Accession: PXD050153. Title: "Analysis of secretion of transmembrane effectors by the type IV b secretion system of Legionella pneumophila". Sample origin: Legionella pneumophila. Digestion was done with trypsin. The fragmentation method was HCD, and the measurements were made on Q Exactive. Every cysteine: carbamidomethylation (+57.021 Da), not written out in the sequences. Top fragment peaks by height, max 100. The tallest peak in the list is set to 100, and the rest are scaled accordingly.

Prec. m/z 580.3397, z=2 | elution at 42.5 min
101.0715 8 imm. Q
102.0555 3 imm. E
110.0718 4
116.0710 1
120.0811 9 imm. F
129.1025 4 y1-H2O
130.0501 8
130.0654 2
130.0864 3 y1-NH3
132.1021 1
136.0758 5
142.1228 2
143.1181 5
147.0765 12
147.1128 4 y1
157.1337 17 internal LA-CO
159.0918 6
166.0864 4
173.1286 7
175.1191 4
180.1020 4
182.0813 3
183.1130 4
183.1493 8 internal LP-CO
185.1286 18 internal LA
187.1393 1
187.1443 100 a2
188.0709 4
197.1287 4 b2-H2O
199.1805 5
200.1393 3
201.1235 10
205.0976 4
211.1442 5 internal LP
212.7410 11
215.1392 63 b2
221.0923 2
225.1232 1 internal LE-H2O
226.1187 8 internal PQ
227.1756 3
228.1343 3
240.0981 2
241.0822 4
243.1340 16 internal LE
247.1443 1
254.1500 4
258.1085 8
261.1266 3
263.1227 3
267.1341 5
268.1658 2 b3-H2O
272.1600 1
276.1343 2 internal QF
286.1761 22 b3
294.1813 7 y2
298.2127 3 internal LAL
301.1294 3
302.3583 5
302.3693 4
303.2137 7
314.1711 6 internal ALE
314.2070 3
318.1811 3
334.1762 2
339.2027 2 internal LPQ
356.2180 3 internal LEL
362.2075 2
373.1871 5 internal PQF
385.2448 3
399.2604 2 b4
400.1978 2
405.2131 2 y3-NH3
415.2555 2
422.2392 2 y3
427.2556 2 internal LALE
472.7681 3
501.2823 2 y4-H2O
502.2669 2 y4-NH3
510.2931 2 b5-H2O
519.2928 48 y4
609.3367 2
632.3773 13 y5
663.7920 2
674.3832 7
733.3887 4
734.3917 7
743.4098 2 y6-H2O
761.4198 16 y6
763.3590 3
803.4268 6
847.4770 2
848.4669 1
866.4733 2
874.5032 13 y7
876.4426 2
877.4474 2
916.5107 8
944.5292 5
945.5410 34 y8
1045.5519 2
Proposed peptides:
  TLALELPQFK [99%]
Elemental formula: C55H90N12O15
Calculated mass: 1158.6649 Da
Bond coverage: 8 of 9
Precursor neutral mass: 1158.665 Da
Order not shown by the fragments: T1-L2